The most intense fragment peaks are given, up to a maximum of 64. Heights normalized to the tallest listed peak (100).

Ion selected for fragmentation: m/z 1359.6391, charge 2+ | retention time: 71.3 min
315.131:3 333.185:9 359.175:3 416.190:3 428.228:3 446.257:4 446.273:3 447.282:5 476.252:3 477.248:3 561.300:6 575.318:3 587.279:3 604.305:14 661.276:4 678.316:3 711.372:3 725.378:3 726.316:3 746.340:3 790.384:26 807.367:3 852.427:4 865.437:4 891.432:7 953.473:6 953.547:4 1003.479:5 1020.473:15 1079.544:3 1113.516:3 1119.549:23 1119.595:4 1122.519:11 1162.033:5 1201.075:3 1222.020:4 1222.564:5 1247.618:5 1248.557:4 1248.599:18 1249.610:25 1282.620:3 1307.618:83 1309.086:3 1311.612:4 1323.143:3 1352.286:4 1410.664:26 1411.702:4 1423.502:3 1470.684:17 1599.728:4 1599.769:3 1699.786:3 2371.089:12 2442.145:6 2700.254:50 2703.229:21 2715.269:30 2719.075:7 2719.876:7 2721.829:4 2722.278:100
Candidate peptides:
1. LYAQQWTEVQ(deam)YPQETQYDLTGR | 99%
Elemental formula: C122H176N30O41
Error: +1.0 ppm
Explained intensity: 43%
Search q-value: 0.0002
Protein match: RagB/SusD domain protein (Fjoh_0404, A5FMX2)
Protein's organism: Flavobacterium johnsoniae
Stretches of unproven order: L1-Y2, P12-E14, Q16-Y17, T20-R22
Peak annotations:
- y3, 333.185
- y4, 446.273
- b4, 476.252
- y5, 561.300
- b5-NH3, 587.279
- b5, 604.305
- b6, 790.384
- y7, 852.427
- b7, 891.432
- y8, 953.473
- b8, 1020.473
- y18-NH3++, 1113.516
- b9, 1119.549
- b10, 1248.599
- b10 13C, 1249.610
- y11, 1307.618
- y12, 1470.684
- y13, 1599.728
- y19, 2371.089
- y20, 2442.145

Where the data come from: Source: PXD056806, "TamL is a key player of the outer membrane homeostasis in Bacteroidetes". Origin (species): Flavobacterium johnsoniae. Sample details: medium: CYE medium. The protease used was trypsin. These spectra were measured on timsTOF Pro.